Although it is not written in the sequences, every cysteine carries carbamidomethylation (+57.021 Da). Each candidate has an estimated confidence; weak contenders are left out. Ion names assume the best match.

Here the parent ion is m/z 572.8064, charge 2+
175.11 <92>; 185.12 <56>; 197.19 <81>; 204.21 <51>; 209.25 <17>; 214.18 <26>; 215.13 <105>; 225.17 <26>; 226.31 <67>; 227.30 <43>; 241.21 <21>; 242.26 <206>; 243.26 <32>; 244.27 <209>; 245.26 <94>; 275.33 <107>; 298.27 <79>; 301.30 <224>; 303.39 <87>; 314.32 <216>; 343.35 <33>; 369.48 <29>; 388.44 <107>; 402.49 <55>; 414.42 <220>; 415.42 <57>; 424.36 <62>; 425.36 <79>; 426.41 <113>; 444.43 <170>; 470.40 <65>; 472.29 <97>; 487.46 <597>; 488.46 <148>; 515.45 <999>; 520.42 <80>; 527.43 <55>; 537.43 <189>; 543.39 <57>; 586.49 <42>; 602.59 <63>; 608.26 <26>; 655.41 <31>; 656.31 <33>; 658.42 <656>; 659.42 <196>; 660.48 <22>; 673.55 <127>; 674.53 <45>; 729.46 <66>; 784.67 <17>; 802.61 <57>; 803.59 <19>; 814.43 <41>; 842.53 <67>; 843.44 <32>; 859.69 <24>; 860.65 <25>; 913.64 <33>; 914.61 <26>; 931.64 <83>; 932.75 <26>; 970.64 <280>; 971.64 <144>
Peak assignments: 175.11 -> y1 +R, 303.39 -> y2 +K, 487.46 -> y4 +AL, 602.59 -> y5 +D, 673.55 -> y6 +A, 802.61 -> y7 +E, 931.64 -> y8 +E, 214.18 -> b2 +GR, 343.35 -> b3 +E, 472.29 -> b4 +E, 543.39 -> b5 +A, 658.42 -> b6 +D, 729.46 -> b7 +A, 842.53 -> b8 +L, 970.64 -> b9 +K, 470.40 -> y4-NH3, 784.67 -> y7-H2O, 913.64 -> y8-H2O, 197.19 -> b2-NH3, 444.43 -> a4, 488.46 -> y4 isotope, 659.42 -> b6 isotope, 674.53 -> y6 isotope, 803.59 -> y7 isotope, 843.44 -> b8 isotope, 932.75 -> y8 isotope, 971.64 -> b9 isotope
Suggested sequence: GREEADALKR, probability 0.99
Calculated mass: 1143.5996 Da; Intensity explained: 47%; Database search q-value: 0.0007; Organism: Homo sapiens; Precursor neutral mass: 1143.598 Da; Order taken from the database: G1-R2

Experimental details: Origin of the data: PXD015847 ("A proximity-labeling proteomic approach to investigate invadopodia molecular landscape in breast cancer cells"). This sample is of Homo sapiens origin. Sample details: strain: MDA-MB-231; material: cells; extract: avidin pulldown of biotinylated proteins. Proteins were subjected to digestion with trypsin. Acquisition instrument: LTQ Orbitrap Velos. Low-resolution MS/MS; allow 0.5 m/z on fragment masses.